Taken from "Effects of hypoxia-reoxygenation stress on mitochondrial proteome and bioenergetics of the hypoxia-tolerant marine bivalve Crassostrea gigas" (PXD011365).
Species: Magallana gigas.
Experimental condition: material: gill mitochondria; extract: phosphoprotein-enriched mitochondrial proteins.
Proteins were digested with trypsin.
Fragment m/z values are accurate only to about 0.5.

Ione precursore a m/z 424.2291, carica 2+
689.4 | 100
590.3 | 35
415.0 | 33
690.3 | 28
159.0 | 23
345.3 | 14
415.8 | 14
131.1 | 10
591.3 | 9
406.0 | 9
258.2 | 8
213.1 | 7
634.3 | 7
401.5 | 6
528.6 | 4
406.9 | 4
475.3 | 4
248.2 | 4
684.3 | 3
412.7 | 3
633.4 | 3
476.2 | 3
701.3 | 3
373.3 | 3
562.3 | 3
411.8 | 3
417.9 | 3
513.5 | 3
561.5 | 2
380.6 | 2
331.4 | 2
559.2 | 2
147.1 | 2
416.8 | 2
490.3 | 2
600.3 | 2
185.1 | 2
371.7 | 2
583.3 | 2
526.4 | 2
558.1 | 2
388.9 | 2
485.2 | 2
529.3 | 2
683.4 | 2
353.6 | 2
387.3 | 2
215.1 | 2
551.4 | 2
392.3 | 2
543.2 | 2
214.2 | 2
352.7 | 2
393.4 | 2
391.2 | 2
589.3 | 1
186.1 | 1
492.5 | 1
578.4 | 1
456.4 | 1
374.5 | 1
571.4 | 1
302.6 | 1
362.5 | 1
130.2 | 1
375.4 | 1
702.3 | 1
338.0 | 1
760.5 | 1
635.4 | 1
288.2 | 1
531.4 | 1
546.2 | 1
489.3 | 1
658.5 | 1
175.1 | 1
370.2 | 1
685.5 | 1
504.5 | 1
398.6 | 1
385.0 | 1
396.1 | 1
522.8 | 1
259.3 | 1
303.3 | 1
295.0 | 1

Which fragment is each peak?
y1 (147.1), y2 (248.2), y4 (475.3), y5 (590.3), y6 (689.4), y6²⁺ (345.3), b2 (159.0), b3 (258.2), b4 (373.3), b6 (600.3), b7 (701.3), b7-NH3 (684.3), a2 (131.1), precursor-H2O²⁺ (415.0), y5 13C (591.3), b7-NH3 13C (685.5), y6 13C (690.3), b7 13C (702.3)

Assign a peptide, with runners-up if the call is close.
{"SAVDNLTK": 0.99}

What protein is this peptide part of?
Peroxisomal trans-2-enoyl-CoA reductase (A0A8W8MZC4), residues 177 to 184.